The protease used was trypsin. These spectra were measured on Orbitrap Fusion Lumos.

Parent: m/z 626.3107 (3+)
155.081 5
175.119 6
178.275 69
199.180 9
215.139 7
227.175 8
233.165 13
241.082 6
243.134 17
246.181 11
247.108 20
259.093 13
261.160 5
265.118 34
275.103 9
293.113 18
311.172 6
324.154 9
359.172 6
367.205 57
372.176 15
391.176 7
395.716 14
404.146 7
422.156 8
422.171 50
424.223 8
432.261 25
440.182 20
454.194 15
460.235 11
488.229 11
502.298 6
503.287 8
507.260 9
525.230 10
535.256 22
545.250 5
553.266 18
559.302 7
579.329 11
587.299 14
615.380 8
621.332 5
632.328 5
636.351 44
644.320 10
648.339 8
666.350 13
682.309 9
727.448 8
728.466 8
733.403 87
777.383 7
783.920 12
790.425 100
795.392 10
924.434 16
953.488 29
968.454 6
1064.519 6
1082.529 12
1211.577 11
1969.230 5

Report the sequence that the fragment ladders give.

The precursor m/z of 626.3107 at charge 3+ translates to a neutral mass of 1875.910 Da.

Reading the y ions from the C-terminus, with water plus a proton (19.018) as the start:
y2 246.181: +227.163 = possibly K + V
y3 432.261: +186.080 = W
y4 579.329: +147.068 = F
y5 636.351: +57.022 = G
y6 733.403: +97.052 = P
y7 790.425: +57.022 = G
y8 953.488: +163.063 = Y
y9 1082.529: +129.041 = E
y10 1211.577: +129.048 = E
Delta mass, final y ion to intact peptide (MH+): 665.34 = a stretch of undetermined residues

For the b series, read from the N-terminus and start from a proton (1.007):
b2 293.113: +292.106 = possibly E + Y
b3 440.182: +147.069 = F
b4 553.266: +113.084 = L/I
b5 666.350: +113.084 = L/I
b6 795.392: +129.042 = E
b7 924.434: +129.042 = E

Reading, N- to C-terminus: [292.106 Da]FLLEEYGPGFW[227.163 Da] (unresolved stretches are given as masses). L stands for leucine or isoleucine, which have the same mass.

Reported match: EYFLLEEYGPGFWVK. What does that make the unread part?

Gap 292.106 -> EY (292.106)
Gap 227.163 -> VK (227.163)
Calculated mass 1875.908 Da; observed 1875.910 Da.

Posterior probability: 99%
Fragment annotation: 155.081 -> internal GP | 199.180 -> internal LL-CO | 215.139 -> internal LE-CO | 227.175 -> internal LL | 233.165 -> internal FL-CO | 241.082 -> internal EE-H2O | 243.134 -> internal LE | 246.181 -> y2 | 259.093 -> internal EE | 261.160 -> internal FL | 265.118 -> a2 | 275.103 -> b2-H2O | 293.113 -> b2 | 359.172 -> internal GPGF | 367.205 -> y6(2+) | 372.176 -> internal LEE | 391.176 -> internal GFW | 395.716 -> y7(2+) | 404.146 -> internal EEY-H2O | 422.156 -> internal EEY | 422.171 -> b3-H2O | 424.223 -> internal YFL | 432.261 -> y3 | 440.182 -> b3 | 488.229 -> internal PGFW | 503.287 -> internal FLLE | 535.256 -> b4-H2O | 553.266 -> b4 | 579.329 -> y4 | 587.299 -> internal PGFWV | 636.351 -> y5 | 648.339 -> b5-H2O | 666.350 -> b5 | 733.403 -> y6 | 777.383 -> b6-H2O | 790.425 -> y7 | 795.392 -> b6 | 924.434 -> b7 | 953.488 -> y8 | 1064.519 -> y9-H2O | 1082.529 -> y9 | 1211.577 -> y10